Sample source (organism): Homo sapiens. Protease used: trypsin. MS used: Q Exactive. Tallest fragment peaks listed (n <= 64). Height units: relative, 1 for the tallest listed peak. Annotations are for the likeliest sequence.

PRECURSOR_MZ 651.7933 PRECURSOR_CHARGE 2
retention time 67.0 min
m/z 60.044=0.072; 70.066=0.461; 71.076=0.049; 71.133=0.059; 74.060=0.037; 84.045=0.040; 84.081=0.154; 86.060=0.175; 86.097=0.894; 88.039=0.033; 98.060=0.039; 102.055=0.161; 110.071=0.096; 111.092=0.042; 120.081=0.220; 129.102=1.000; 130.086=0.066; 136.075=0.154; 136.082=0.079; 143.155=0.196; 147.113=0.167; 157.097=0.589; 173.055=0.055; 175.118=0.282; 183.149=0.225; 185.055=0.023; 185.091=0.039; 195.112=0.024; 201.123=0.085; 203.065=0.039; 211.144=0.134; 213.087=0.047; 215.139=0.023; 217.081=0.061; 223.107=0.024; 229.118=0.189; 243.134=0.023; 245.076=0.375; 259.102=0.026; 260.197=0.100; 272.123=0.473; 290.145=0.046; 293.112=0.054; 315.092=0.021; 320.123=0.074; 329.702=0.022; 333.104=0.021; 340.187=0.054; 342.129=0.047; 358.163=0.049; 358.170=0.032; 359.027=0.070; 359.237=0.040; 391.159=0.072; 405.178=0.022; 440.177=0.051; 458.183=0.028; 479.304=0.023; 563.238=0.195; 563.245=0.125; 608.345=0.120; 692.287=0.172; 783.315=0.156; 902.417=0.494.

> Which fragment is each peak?
175.12 [y1 +R], 290.15 [y2 +D], 563.25 [y5 +GSE], 692.29 [y6 +E], 902.42 [y8 +PL], 157.10 [b1 +[+43.0058]-I], 272.12 [b2 +D], 129.10 [a1], 183.15 [int(PL-CO)], 211.14 [int(PL)], 215.14 [int(LE-CO)], 217.08 [int(SE)], 243.13 [int(LE)], 245.08 [int(DE)], 340.19 [int(EPL)], 342.13 [int(DEP)], 60.04 [Imm-S], 70.07 [Imm-P], 84.05 [Imm-E-H2O], 86.10 [Imm-L/I], 88.04 [Imm-D], 102.06 [Imm-E]

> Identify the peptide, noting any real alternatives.
[+43.0058]-IDEPLEGSEDR
Reliability: fairly confident
Also possible: none found

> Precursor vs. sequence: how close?
From the calculated m/z, 651.7940, an error of -1.1 ppm follows.

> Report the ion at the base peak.
You are looking at a1 at m/z 129.102, which corresponds to the first residue (I), charge 1+, minus CO.